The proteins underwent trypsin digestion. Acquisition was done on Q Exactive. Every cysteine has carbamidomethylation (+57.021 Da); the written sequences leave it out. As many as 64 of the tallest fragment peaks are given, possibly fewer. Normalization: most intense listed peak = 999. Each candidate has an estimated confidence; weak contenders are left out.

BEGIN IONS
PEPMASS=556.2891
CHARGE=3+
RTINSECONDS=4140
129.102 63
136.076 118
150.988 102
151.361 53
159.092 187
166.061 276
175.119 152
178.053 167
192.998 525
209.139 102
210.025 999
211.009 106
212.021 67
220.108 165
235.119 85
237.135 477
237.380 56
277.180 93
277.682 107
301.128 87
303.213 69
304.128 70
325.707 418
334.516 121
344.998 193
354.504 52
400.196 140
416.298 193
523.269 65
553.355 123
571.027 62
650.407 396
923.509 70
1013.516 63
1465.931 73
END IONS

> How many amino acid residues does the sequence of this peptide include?
It has 14 residues.

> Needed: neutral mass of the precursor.
Neutral mass = 3 × (m/z − 1.00728) = 1665.845 Da.

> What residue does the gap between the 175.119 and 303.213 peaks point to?
Delta = 128.094; match: lysine (K) (residue mass 128.095).

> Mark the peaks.
y1 +R 175.12, y2 +K 303.21, y3 +L 416.30, y4 +H 553.36, y4++ 277.18, y5 +P 650.41, y5++ 325.71, y8 +GTD 923.51, b2 +VH 237.14, b3 +Y 400.20, a2 209.14, internal PH 235.12, internal HY 301.13, imm. Y 136.08, imm. W 159.09

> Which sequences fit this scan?
VHYTGWGTDPHLKR 0.99